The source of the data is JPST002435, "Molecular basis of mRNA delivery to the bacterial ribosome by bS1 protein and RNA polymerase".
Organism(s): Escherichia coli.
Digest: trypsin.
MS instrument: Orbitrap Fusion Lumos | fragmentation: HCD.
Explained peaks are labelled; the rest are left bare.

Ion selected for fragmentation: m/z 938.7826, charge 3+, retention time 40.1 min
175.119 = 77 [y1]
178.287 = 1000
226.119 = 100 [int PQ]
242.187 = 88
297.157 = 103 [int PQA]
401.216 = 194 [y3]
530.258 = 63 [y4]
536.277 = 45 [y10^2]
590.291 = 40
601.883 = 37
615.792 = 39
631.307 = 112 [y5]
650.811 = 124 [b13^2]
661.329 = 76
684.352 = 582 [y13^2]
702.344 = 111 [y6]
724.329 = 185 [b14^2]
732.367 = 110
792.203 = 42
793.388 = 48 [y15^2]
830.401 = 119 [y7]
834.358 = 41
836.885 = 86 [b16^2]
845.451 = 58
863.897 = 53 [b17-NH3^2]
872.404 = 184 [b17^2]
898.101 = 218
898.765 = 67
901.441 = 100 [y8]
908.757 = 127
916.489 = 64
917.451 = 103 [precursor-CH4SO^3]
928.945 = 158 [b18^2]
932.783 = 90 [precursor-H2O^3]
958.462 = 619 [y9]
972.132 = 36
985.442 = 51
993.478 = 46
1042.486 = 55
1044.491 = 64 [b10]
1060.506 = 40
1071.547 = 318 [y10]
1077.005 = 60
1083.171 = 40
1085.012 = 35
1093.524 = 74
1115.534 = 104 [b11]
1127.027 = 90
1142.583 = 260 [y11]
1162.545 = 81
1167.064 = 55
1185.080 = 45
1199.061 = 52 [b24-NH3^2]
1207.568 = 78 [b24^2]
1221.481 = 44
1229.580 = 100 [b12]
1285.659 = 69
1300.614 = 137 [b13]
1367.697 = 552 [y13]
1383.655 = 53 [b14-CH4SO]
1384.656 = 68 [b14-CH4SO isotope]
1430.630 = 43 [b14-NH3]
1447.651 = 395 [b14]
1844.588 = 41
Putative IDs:
1. LLGSFNHGSMANAM[+15.9949]PQALGAQATEPER [secure, 99%]
Modifications: oxidation on M14
Calculated monoisotopic mass: 2813.3225 Da
Mass error: +1.2 ppm
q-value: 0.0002
Measured neutral mass: 2813.326 Da
Order not shown by the fragments: L1-M10, P15-Q16, P25-E26